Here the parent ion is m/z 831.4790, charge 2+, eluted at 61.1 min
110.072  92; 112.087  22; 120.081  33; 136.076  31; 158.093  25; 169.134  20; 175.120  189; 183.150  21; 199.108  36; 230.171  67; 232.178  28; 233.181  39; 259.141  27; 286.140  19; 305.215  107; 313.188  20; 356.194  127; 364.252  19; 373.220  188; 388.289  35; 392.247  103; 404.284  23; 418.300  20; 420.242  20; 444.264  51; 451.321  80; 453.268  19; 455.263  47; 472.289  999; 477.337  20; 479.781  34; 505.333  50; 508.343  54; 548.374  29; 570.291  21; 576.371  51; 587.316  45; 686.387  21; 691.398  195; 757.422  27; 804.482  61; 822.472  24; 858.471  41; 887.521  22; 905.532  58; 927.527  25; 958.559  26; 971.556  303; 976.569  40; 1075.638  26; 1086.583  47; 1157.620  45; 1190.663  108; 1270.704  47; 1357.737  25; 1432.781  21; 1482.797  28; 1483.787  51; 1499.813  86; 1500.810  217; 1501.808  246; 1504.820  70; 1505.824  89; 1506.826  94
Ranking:
#1 (tmtpro)-SLADLTAVDVPTR	99%
Mods: a TMTpro tag on the N-terminus
Intensity explained: 66%
Bonds covered: 11 of 12
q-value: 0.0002
Source protein: NADH dehydrogenase [ubiquinone] iron-sulfur protein 3, mitochondrial (Ndufs3, Q9DCT2)
Residues: 109-121
Protein's organism: Mus musculus
Observed mass: 1660.943 Da
Order not fixed by the main ion series: P11-T12
Labelled peaks: y1+ +R (175.120), y3+ +PT (373.220), y4+ +V (472.289), y5+ +D (587.316), y6+ +V (686.387), y7+ +A (757.422), y8+ +T (858.471), y9+ +L (971.556), y10+ +D (1086.583), y11+ +A (1157.620), y12+ +L (1270.704), b1+ +(tmtpro)-S (392.247), b2+ +L (505.333), b3+ +A (576.371), b4+ +D (691.398), b5+ +L (804.482), b6+ +T (905.532), b7+ +A (976.569), b8+ +V (1075.638), b9+ +D (1190.663), y1-NH3+ (158.093), y2-NH3+ (259.141), y3-NH3+ (356.194), y4-NH3+ (455.263), y5-NH3+ (570.291), b6-H2O+ (887.521), b7-H2O+ (958.559), a1+ (364.252), a2+ (477.337), a3+ (548.374), p-H2O++ (822.472), int. PT (199.108), int. AVD (286.140), imm. R-NH3 (112.087), cleaved tag (305.215)

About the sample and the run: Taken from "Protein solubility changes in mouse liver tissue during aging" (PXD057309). Sample organism: Mus musculus. Proteins were proteolysed with trypsin. Peptides were fragmented with HCD and the spectra were recorded on Orbitrap Exploris 480.